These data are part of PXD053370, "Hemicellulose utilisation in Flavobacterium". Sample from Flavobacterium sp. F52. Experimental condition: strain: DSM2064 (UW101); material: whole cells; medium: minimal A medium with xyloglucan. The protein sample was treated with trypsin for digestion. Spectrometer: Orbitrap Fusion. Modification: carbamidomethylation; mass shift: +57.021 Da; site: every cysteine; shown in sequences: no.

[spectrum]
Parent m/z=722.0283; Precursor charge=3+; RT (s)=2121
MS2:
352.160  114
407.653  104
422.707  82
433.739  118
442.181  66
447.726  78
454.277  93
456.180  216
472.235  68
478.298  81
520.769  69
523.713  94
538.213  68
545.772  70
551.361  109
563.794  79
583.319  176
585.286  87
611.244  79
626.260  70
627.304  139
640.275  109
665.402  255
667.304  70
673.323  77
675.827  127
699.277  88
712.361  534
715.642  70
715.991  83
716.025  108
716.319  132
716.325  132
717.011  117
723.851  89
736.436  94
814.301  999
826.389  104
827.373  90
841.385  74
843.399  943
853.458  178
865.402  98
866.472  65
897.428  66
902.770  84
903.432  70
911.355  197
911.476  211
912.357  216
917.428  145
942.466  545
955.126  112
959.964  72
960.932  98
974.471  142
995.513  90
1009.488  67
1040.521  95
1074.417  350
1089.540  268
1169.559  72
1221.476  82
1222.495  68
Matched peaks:
y4	478.30
y7 +MKE	866.47
y7^2+	433.74
y8 +E	995.51
y10^2+ +EE	627.30
b5	551.36
b6 +N	665.40
b8 +MD	911.48
b9 +E	1040.52
b9^2+	520.77
b10 +E	1169.56
b10^2+	585.29
b15^2+	917.43
b17^2+ +IA	1009.49
y11-H2O^2+	675.83
b8-NH3^2+	447.73
precursor-H2O^3+	716.03
Candidate sequences:
- RPLIANMDEEEMKEFIAK (confidence 99%)
Modified residues: none | Elemental formula: C94H154N24O30S2 | Calculated monoisotopic mass: 2163.0704 Da | Precursor mass error: -3.4 ppm | Explained intensity: 20% | Backbone bonds with an ion: 9 of 17 | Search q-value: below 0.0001 | Stretches of unproven order: R1-A5, M7-D8, M12-E14, I16-A17